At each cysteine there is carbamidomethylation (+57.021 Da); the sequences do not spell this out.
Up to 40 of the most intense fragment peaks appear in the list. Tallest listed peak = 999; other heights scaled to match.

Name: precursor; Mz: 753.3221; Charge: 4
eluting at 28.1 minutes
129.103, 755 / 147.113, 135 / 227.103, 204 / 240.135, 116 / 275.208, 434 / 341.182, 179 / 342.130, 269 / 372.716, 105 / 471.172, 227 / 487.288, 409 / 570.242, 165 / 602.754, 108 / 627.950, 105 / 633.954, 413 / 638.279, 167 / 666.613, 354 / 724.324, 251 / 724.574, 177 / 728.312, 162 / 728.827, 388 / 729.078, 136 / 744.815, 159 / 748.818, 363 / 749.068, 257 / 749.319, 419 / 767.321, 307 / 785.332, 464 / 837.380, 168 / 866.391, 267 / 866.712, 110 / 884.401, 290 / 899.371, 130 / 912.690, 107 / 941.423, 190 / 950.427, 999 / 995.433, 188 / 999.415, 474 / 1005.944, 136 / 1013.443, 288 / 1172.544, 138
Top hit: EGKPEDEVEPEDEEKS[Phospho]DEDEKPDKK - strong
Molecular formula: C120H189N30O58P; Calculated mass: 3009.2500 Da; Intensity explained: 84%; Bond coverage: 8 of 24; Protein match: Transcription elongation factor A protein-like 3 (Tceal3, Q8R0A5); Position in protein: 15-39; Taxon: Mus musculus; Precursor neutral mass: 3009.259 Da; Order not fixed by the main ion series: E1-K3, P4-E7, P10-D19, E20-K21, P22-D23
Fragment ions:
mz,ion
950.427,y16-98(2+)
129.103,y1-18
999.415,y16(2+)
785.332,b7
275.208,y2
749.319,precursor-17(4+) 13C
487.288,y4
728.827,precursor-98(4+)
748.818,precursor-18(4+)
666.613,y16(3+)
767.321,b7-18
884.401,b8
1013.443,b9
342.130,int. PED
866.391,b8-18
749.068,precursor-17(4+)
471.172,int. PEDE
227.103,int. PE
995.433,b9-18
341.182,int. KPD
837.380,y14-98(2+)
638.279,b6-18
570.242,int. PEDEV
728.312,int. PEDEEK
1172.544,y10-98
729.078,precursor-98(4+) 13C
147.113,y1
899.371,y22(3+)
912.690,b23(3+)
372.716,y6(2+)

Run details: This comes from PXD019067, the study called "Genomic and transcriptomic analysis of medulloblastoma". Sample species: Mus musculus. The proteins had been digested by trypsin. Recorded on LTQ Orbitrap Elite.